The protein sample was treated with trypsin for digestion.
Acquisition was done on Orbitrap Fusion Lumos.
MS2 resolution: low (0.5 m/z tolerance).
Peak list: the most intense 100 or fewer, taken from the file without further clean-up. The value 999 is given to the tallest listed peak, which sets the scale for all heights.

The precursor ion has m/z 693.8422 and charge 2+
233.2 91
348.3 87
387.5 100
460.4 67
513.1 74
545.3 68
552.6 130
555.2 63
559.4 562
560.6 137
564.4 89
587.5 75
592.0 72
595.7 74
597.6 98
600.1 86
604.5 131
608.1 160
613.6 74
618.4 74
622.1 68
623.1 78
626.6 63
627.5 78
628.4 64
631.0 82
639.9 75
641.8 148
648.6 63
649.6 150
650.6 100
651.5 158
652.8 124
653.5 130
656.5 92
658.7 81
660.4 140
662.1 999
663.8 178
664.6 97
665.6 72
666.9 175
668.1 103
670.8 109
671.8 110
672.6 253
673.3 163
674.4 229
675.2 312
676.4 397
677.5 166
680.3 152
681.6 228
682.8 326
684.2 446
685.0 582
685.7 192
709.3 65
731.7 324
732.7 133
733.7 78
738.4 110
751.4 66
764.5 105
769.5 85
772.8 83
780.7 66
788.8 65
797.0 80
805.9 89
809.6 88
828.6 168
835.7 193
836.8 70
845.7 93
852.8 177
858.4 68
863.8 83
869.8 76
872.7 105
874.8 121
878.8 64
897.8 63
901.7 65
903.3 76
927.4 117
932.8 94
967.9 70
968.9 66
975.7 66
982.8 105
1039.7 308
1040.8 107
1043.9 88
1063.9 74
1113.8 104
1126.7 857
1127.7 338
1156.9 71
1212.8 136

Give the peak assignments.
mz,ion
233.2,a2
348.3,b3
387.5,y3
552.6,b5
559.4,y5
560.6,y5+i
672.6,y6
685.0,parent-H2O^2
828.6,b7
835.7,y7
836.8,y7+i
982.8,y8
1039.7,y9
1040.8,y9+i
1113.8,b10
1126.7,y10
1127.7,y10+i
1212.8,b11

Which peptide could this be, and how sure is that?
M(ox)ISGM(ox)YLGDIVR - 99%

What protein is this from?
Phosphotransferase (SELMODRAFT_441916, D8RNR5), residues 319 to 330 (other genes whose proteins hold it: 1).

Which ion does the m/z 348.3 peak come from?
The ion observed at m/z 348.3 is b3. It represents the first 3 residues (MIS), charge 1+.